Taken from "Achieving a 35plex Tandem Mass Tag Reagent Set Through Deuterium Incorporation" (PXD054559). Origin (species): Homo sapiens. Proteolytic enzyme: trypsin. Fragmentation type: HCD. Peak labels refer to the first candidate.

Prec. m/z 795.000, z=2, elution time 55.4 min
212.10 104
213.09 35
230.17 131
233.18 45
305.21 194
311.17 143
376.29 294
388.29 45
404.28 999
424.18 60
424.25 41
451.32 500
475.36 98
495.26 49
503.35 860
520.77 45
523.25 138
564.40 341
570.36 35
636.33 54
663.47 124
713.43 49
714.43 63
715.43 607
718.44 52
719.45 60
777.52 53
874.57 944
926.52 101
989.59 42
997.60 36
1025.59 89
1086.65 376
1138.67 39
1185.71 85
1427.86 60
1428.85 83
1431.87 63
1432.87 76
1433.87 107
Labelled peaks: 212.10 (internal PN), 213.09 (internal PD), 305.21 (whole tag), 311.17 (internal PNV), 376.29 (a1), 404.28 (b1), 424.18 (internal PDPN), 424.25 (internal PNVI), 451.32 (y1), 475.36 (a2), 503.35 (b2), 523.25 (internal PDPNV), 564.40 (y2), 636.33 (internal PDPNVI), 663.47 (y3), 715.43 (b4), 777.52 (y4), 874.57 (y5), 926.52 (b6), 989.59 (y6), 997.60 (a7), 1025.59 (b7), 1086.65 (y7), 1138.67 (b8), 1185.71 (y8)
Likeliest peptide: [TMTpro]-VVPDPNVIK[TMTpro]
Posterior probability: 99%
Modified residues: a TMTpro tag on the N-terminus and a TMTpro tag on K9 | Elemental formula: C61[13C]14H127N13[15N]4O19 | Calculated monoisotopic mass: 1587.9845 Da | Intensity explained: 87% | Bond coverage: 8 of 8 | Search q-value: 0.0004 | Neutral mass: 1587.985 Da | Order not fixed by the main ion series: none